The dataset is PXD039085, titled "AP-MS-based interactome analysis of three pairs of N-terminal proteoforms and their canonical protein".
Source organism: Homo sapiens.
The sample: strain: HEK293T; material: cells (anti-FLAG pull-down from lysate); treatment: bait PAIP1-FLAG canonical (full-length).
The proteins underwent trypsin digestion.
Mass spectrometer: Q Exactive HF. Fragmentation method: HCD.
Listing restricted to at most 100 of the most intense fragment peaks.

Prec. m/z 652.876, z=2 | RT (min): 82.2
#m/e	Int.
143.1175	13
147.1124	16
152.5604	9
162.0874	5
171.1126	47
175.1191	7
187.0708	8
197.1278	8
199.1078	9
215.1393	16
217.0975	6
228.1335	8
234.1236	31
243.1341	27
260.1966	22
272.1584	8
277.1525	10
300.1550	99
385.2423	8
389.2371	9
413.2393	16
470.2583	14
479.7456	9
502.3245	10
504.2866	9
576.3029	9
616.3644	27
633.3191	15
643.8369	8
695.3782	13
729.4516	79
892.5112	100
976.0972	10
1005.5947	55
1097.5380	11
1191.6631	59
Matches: {"LGELYLNLEIK": 0.99}
Elemental formula: C61H101N13O18 | Explained intensity: 81% | Backbone bonds with an ion: 10 of 10 | From protein: Polyadenylate-binding protein-interacting protein 1 (PAIP1, Q9H074) | Position in protein: 274-284 | Measured neutral mass: 1303.737 Da | Cleavage: one end was not made by the enzyme | Residues whose order the peaks leave open: none
Peak assignments:
143.1175	a2
147.1124	y1
171.1126	b2
187.0708	int GE
215.1393	int EL-CO
228.1335	int LN
243.1341	int EL
260.1966	y2
272.1584	a3
277.1525	int LY
300.1550	b3
385.2423	a4
389.2371	y3
413.2393	b4
470.2583	int LNLE
502.3245	y4
576.3029	b5
616.3644	y5
729.4516	y6
892.5112	y7
1005.5947	y8
1191.6631	y10